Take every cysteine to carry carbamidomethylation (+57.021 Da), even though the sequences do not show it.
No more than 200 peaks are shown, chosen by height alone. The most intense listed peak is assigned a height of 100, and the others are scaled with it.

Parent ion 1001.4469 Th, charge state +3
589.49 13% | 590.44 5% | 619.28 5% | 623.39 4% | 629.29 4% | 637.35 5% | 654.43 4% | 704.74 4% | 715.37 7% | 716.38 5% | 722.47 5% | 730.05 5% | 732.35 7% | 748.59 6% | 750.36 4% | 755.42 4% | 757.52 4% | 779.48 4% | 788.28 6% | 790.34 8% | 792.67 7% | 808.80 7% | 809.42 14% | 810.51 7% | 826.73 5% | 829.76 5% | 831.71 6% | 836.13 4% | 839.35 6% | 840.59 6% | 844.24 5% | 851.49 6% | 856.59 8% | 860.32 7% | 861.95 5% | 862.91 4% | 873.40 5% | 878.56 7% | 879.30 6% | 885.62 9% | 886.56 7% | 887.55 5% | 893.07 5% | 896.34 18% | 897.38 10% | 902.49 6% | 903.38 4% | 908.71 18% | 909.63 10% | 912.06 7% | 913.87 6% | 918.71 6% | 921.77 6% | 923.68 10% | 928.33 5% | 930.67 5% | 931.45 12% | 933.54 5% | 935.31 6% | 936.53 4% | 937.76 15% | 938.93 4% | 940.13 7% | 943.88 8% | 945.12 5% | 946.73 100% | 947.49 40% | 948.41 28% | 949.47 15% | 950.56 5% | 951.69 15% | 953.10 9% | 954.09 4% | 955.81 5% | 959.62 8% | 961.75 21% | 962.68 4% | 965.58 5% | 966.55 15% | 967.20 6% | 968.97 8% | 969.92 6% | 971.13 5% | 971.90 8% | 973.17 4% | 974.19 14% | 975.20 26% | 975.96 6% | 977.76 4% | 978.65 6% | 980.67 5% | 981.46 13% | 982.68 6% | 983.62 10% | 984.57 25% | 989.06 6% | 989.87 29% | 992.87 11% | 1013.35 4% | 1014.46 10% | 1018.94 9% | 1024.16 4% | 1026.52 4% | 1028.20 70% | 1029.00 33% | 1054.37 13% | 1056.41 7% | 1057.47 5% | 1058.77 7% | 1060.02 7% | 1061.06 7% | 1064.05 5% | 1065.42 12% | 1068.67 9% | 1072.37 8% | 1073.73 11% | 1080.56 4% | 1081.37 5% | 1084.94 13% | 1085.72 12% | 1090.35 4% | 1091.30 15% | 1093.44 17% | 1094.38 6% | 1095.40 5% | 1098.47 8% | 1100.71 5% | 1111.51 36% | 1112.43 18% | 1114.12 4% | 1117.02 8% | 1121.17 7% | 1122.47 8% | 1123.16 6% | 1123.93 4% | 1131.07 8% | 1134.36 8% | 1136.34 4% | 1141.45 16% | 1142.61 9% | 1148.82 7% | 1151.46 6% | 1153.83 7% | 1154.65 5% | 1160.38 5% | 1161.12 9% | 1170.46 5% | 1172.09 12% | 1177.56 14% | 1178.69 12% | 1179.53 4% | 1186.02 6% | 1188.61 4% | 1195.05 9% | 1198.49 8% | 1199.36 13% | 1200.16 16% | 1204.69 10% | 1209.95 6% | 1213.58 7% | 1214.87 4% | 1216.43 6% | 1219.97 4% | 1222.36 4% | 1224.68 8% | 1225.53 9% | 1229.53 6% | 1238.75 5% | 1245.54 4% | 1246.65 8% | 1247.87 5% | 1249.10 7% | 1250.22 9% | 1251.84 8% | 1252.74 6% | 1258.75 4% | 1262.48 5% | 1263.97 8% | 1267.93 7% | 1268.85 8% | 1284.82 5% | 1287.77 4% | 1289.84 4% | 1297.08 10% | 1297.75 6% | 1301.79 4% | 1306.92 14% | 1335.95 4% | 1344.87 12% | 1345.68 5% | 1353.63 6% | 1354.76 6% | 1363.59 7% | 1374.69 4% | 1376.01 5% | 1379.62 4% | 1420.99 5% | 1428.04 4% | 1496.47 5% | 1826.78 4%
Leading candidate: SELFQDDIYPDTASDQPAISGEDWFR
Est. probability: 90%
Intensity explained: 22%; Bonds covered: 8 of 25; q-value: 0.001; Neutral mass: 3001.319 Da
Fragment assignments: 589.49 y(10)^2+, 623.39 y(4), 790.34 y(14)^2+, 809.42 y(6), 810.51 y(6) 13C, 896.34 y(7), 897.38 y(7) 13C, 931.45 b(8)-NH3, 946.73 y(17)^2+, 953.10 b(17)-H2O^2+, 1028.20 y(18)^2+, 1080.56 y(9), 1093.44 b(9)-H2O, 1094.38 b(9)-H2O 13C, 1111.51 b(9), 1112.43 b(9) 13C, 1117.02 b(21)-H2O^2+, 1177.56 y(10), 1178.69 y(10) 13C

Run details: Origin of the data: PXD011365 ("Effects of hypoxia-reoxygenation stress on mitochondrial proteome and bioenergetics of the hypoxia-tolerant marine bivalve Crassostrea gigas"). Sample from Magallana gigas. Experimental condition: material: gill mitochondria; extract: phosphoprotein-enriched mitochondrial proteins. enzyme=trypsin. Low-resolution MS/MS; allow 0.5 m/z on fragment masses.